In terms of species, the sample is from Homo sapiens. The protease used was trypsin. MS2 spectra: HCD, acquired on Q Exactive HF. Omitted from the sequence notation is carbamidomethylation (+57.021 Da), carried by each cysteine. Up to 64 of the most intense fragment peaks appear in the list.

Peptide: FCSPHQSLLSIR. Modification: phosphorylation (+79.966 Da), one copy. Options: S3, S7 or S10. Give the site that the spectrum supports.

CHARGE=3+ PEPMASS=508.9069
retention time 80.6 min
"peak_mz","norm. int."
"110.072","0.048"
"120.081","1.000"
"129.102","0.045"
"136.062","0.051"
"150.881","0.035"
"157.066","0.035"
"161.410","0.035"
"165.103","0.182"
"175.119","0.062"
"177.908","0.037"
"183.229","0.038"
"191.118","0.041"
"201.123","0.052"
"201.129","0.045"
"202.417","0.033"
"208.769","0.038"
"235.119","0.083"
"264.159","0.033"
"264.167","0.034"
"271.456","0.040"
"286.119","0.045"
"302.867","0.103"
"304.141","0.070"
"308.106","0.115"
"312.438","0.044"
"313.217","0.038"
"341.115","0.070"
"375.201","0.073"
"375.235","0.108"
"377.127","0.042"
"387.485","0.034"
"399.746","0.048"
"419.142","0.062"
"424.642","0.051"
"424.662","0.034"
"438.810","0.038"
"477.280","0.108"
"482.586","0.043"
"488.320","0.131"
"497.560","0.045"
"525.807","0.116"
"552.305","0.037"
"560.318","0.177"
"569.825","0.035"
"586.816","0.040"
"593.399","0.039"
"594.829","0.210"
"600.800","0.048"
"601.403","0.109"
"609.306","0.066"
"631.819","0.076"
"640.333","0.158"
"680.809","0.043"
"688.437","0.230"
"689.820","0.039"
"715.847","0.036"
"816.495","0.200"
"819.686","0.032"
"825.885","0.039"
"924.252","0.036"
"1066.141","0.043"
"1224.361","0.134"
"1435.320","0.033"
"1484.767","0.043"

Supporting ion data: y9++ at 525.807, y6+ at 688.437 and y7+ at 816.495. Fit: S3, not S7. On the basis of y4+ at 488.320, y6+ at 688.437 and y7+ at 816.495, the site that fits is S3, not S10. The site is S3, that is, FCS[+79.9663]PHQSLLSIR.

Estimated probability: 0.99
Peak annotations: 120.081 [F immonium], 688.437 [y6+], 816.495 [y7+], 560.318 [y10-H3PO4++], 640.333 [y11-H3PO4++], 488.320 [y4+], 525.807 [y9++], 308.106 [b2+], 601.403 [y5+], 477.280 [y8++], 375.235 [y3+], 235.119 [int PH], 609.306 [y10++], 175.119 [y1+], 419.142 [b6++], 201.123 [int SL], 110.072 [H immonium], 399.746 [y7-H2O++], 680.809 [y11-NH3++], 377.127 [b3-H3PO4+]